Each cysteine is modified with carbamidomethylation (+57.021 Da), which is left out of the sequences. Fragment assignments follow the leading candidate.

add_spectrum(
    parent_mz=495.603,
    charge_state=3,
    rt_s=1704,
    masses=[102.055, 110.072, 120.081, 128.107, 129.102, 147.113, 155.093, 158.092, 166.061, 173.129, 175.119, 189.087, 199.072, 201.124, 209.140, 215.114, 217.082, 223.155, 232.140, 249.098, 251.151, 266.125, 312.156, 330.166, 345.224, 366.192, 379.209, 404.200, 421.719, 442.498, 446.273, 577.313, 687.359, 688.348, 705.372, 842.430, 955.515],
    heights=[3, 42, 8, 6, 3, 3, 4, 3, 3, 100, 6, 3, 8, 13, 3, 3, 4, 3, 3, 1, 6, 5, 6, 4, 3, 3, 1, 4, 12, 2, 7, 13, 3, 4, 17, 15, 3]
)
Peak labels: immonium E 102.055, immonium H 110.072, y1-NH3 158.092, a2 173.129, y1 175.119, int(ES-CO) 189.087, int(ES-H2O) 199.072, b2 201.124, y2-NH3 215.114, int(ES) 217.082, int(LH-CO) 223.155, y2 232.140, int(LH) 251.151, int(HQ) 266.125, b3-H2O 312.156, b3 330.166, y3 345.224, int(LHQ) 379.209, y7²⁺ 421.719, y4 446.273, y5 577.313, y6-H2O 687.359, y6-NH3 688.348, y6 705.372, y7 842.430, y8 955.515
Best candidate: SLESLLHQMTLGR [high]
Theoretical neutral mass: 1483.7817 Da
Intensity explained: 88%
Observed mass: 1483.787 Da

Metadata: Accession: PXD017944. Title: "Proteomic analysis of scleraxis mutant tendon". Source species: Mus musculus. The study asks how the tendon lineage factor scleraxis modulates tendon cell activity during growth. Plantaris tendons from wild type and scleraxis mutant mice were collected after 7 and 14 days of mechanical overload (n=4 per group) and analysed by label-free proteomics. The sample: material: plantaris tendon; genotype: scleraxis mutant; treatment: mechanical overload; time: 14 days overload; extract: 4 M guanidine-HCl soluble fraction. Enzyme: trypsin. Tandem mass spectra were obtained on Q Exactive.